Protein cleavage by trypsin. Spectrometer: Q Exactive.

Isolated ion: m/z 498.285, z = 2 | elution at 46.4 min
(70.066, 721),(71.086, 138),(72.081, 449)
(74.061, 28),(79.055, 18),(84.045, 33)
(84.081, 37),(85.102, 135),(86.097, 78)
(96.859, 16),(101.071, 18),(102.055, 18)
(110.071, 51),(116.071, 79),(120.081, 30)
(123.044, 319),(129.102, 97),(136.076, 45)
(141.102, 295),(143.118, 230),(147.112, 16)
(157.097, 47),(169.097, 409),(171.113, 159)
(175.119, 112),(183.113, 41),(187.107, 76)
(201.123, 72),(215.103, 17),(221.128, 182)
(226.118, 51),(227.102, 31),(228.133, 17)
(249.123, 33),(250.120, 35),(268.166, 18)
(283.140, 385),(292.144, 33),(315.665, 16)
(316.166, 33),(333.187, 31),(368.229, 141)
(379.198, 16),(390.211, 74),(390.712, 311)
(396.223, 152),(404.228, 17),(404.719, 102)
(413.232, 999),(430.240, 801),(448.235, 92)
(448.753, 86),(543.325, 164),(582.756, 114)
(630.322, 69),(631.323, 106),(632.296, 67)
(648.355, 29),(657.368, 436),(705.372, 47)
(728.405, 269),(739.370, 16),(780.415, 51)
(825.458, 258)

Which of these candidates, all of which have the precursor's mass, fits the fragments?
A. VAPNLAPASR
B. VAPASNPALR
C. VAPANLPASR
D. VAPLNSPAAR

Best fit: C
Matched ions (b and y): 9 for A, 8 for B, 11 for C and 7 for D.

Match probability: 0.99
Ion assignments: 70.066: imm. P; 72.081: imm. V; 86.097: imm. L/I; 141.102: internal AP-CO; 143.118: a_2; 169.097: internal AP; 171.113: b_2; 175.119: y_1; 228.133: internal NL; 268.166: b_3; 283.140: internal PAN; 333.187: y_3; 396.223: internal PANL; 404.228: y_8-H2O^2+; 404.719: y_8-NH3^2+; 413.232: y_8^2+; 430.240: y_4; 448.753: y_9^2+; 543.325: y_5; 657.368: y_6; 728.405: y_7; 825.458: y_8